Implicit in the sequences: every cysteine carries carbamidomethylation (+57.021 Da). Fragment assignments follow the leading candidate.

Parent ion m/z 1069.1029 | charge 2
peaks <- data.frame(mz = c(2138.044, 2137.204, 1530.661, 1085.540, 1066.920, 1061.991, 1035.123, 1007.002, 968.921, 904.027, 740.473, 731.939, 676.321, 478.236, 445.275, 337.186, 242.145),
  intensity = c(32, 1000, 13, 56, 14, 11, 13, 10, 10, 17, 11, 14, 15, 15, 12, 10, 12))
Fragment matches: 445.275 (y4), 740.473 (y7), 478.236 (b4), 676.321 (b6), 2137.204 (p)
Match: GYKEPTPIQAQAIPVVLQGK 0.60

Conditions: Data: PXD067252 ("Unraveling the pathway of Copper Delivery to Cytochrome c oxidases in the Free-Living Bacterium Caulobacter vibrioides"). Taxon: Caulobacter vibrioides NA1000. Conditions of this sample: strain: NA1000; material: whole cells. The protein sample was treated with trypsin for digestion. Acquisition instrument: timsTOF Pro.